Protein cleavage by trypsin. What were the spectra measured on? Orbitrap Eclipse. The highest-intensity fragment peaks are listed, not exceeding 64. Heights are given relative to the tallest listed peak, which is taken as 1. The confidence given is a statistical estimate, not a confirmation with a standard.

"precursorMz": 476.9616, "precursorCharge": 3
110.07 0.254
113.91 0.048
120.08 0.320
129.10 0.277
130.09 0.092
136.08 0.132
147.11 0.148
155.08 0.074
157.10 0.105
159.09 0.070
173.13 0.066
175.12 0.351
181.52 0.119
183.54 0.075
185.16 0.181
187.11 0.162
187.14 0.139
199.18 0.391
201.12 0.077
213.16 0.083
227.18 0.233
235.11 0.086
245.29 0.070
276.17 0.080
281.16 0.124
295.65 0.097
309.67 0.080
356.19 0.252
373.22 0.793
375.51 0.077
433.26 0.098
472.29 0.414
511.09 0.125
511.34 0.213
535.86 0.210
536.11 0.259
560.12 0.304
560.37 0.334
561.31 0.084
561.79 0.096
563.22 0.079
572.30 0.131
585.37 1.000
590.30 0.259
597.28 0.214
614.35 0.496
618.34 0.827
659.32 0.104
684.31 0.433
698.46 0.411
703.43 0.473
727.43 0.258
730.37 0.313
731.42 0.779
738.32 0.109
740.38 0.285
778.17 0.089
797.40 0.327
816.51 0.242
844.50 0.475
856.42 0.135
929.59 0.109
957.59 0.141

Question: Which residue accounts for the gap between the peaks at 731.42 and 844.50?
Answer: A residue mass of 113.08, that of leucine or isoleucine (L/I), matches the observed gap of 113.08.

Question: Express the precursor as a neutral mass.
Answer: The expression (m/z − 1.00728) × 3 evaluates to 1427.863 Da.

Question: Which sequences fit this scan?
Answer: RYIQGLILVPTR (firm, 99%)

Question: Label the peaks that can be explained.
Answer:
136.08 Imm-Y
175.12 y1+
185.16 int LV-CO
187.11 y3++
199.18 int LI-CO
213.16 int LV
227.18 int LI
276.17 y2+
281.16 b4++
309.67 b5++
356.19 y3-NH3+
373.22 y3+
433.26 b3+
472.29 y4+
561.31 b4+
585.37 y5+
618.34 b5+
698.46 y6+
703.43 a6+
731.42 b6+
816.51 a7+
844.50 b7+
957.59 b8+

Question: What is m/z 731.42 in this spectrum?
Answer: The signal at m/z 731.42 corresponds to b6+, namely the first 6 residues (RYIQGL), charge 1+.

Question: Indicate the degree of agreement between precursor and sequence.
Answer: Referenced to the computed m/z of 476.9610, the error is +1.2 ppm.

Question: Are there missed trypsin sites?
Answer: 1, on the C-terminal side of R1.